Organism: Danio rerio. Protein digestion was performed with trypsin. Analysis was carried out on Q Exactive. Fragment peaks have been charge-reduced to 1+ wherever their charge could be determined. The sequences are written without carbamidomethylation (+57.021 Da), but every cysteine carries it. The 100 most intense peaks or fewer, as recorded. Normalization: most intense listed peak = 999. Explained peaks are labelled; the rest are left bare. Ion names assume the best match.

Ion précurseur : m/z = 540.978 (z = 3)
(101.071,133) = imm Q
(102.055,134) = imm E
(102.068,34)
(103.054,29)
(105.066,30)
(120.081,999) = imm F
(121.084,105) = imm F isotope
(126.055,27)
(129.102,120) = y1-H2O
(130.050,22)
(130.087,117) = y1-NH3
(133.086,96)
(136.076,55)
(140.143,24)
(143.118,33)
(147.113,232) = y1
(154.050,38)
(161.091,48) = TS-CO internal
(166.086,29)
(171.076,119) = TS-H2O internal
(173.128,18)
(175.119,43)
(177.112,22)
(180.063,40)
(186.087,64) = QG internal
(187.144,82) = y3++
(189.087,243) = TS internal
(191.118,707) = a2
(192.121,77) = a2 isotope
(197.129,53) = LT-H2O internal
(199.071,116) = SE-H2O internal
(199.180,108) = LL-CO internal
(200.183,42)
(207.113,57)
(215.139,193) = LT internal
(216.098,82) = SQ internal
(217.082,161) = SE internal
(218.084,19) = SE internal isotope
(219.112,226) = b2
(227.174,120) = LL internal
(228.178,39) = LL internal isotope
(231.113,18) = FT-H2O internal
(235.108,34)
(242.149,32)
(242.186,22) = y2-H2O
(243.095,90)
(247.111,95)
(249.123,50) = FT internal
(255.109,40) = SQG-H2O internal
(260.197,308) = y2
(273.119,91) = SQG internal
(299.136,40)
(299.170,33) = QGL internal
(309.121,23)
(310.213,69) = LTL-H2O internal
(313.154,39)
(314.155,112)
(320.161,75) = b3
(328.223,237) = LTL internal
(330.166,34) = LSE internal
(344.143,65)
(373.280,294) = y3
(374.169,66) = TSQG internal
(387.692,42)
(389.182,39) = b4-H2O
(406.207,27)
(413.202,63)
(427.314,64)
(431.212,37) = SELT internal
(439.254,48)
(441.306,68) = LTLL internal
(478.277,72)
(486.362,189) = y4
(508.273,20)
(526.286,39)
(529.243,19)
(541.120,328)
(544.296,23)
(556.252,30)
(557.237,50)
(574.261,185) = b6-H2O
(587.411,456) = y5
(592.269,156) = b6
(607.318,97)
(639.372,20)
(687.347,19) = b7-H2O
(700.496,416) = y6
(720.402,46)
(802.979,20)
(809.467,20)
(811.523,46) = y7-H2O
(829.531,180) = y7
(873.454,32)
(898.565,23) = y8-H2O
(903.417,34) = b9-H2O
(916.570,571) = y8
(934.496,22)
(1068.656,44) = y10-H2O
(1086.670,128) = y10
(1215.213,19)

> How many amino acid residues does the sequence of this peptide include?
Residues: 15.

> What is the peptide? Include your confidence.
{"AFTSQGLSELTLLLK": "very high, 99%"}

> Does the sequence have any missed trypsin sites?
It has none.

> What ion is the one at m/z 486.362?
You are looking at y4 at m/z 486.362, which corresponds to the last 4 residues (LLLK), charge 1+.

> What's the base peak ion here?
Assignment for m/z 120.081: imm F, i.e. the immonium ion of phenylalanine.

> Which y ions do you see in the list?
y1, y2, y3, y4, y5, y6, y7, y8 and y10.